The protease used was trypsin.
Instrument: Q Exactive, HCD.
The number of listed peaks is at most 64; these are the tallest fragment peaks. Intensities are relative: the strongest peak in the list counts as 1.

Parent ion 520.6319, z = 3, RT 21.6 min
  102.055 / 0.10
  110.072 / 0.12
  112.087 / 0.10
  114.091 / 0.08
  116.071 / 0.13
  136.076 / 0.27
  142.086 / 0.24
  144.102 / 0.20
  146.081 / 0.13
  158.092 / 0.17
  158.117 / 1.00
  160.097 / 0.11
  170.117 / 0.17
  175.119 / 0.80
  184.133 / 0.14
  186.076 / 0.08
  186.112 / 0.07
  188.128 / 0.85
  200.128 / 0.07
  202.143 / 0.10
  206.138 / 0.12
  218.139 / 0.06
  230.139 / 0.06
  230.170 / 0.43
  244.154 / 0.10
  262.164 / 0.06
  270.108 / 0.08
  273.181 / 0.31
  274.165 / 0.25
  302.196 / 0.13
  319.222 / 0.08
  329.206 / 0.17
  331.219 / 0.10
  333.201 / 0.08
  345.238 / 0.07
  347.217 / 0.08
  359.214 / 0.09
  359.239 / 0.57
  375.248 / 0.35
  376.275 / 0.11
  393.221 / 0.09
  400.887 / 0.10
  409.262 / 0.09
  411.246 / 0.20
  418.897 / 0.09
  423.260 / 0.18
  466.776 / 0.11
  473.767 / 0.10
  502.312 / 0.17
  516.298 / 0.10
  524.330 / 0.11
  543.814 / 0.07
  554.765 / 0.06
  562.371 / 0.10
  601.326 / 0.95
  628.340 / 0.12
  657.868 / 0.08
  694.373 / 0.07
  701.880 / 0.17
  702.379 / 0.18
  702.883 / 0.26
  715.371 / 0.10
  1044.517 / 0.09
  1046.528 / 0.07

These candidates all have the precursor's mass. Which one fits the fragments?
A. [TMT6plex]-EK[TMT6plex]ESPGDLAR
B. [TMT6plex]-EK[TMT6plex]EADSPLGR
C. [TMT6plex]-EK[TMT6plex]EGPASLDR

A ([TMT6plex]-EK[TMT6plex]ESPGDLAR).

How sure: near certain
Peak labels: b(7)++ (601.326), y(1) (175.119), y(3) (359.239), cleaved tag (230.170), b(3)++ (423.260), y(1)-NH3 (158.092), y(6) (628.340), b(4)++ (466.776), a(1) (331.219), immonium E (102.055), y(7) (715.371), immonium R-NH3 (112.087), b(1) (359.214), int(PGD) (270.108), b(8)++ (657.868), b(6)++ (543.814)